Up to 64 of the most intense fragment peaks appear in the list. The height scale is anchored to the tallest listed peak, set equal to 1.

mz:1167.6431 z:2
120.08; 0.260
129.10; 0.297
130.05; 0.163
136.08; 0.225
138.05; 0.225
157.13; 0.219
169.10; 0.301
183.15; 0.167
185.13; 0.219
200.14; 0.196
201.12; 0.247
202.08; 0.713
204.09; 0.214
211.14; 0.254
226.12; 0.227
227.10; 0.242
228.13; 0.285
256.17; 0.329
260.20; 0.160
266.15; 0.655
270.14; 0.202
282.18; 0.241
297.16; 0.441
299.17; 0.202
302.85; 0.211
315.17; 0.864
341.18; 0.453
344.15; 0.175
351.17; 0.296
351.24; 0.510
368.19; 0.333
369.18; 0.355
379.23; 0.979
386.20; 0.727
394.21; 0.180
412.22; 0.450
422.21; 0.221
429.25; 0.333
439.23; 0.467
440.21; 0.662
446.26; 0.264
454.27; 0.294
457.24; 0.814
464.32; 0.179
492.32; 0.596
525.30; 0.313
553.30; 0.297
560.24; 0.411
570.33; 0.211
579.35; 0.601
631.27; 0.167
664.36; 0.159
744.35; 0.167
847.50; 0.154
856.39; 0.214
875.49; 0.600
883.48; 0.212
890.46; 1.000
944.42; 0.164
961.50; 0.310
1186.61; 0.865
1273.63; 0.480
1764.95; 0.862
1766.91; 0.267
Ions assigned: 120.08 [immonium F] | 129.10 [y(1)-H2O] | 157.13 [internal-LA-CO] | 169.10 [internal-PA] | 183.15 [internal-LP-CO] | 185.13 [internal-LA] | 200.14 [internal-NL-CO] | 201.12 [internal-LS] | 202.08 [b(2)] | 211.14 [internal-LP] | 226.12 [internal-PQ] | 227.10 [internal-PE] | 228.13 [internal-NL] | 256.17 [internal-LAA] | 260.20 [y(2)] | 266.15 [internal-PPA] | 282.18 [internal-ALP] | 297.16 [b(3)-H2O] | 299.17 [internal-NLA] | 315.17 [b(3)] | 368.19 [b(4)-H2O] | 369.18 [b(4)-NH3] | 379.23 [internal-ALPP] | 386.20 [b(4)] | 394.21 [internal-PQAP] | 429.25 [a(5)] | 439.23 [b(5)-H2O] | 440.21 [b(5)-NH3] | 446.26 [y(4)] | 457.24 [b(5)] | 553.30 [b(6)-NH3] | 560.24 [internal-PEFAD] | 570.33 [b(6)] | 579.35 [internal-PPAILS] | 631.27 [internal-PEFADA] | 664.36 [y(6)] | 890.46 [y(8)] | 961.50 [y(9)] | 1186.61 [y(11)] | 1273.63 [y(12)] | 1764.95 [y(17)]
Possible identities:
  SNLAALPPAILSPQAPEFADALK - 95%
PTMs: none
Elemental formula: C107H172N26O32
Monoisotopic mass: 2333.2631 Da
Explained intensity: 72%
From protein: Laccase abr2 (abr2, E9RBR0)
Observed mass: 2333.272 Da
Stretches of unproven order: S1-N2, P7-L11, P13-Q14, P16-E17, F18-A19, D20-A21, L22-K23

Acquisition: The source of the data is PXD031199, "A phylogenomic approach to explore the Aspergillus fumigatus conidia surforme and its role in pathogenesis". The sample: material: conidial surface peptides (trypsin shaving); medium: potato dextrose agar. The enzyme used for digestion was trypsin. The mass spectrometer used for acquisition was Q Exactive HF.